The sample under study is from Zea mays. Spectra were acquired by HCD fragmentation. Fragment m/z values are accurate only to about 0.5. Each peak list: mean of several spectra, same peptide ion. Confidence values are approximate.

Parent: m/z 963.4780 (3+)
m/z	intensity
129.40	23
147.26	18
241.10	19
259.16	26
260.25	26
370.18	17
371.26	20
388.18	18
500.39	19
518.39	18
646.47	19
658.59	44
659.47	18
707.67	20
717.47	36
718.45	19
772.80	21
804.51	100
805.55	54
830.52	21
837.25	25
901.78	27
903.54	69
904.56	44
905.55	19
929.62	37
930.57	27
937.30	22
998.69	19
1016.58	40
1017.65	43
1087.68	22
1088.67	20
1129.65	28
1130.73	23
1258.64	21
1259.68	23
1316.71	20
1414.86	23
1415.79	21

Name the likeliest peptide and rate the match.
RGSVGPM(ox)EVSIEGVEEEALVSAQEEIK
Confidence: 99%

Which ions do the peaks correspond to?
{"y1": 147.26, "y2": 260.25, "y3-H2O": 371.26, "y4-H2O": 500.39, "y4": 518.39, "y5": 646.47, "b13++": 658.59, "y6": 717.47, "y6 13C": 718.45, "b15++": 772.80, "y7": 804.51, "y7 13C": 805.55, "b8": 830.52, "b16++": 837.25, "b17++": 901.78, "y8": 903.54, "y8 13C": 904.56, "b9": 929.62, "b9 13C": 930.57, "y17++ or b18++": 937.30, "y9-H2O or b10-H2O": 998.69, "b10 or y9": 1016.58, "y10": 1087.68, "b11": 1129.65, "b11 13C": 1130.73, "b12": 1258.64, "b14": 1414.86, "b14 13C": 1415.79}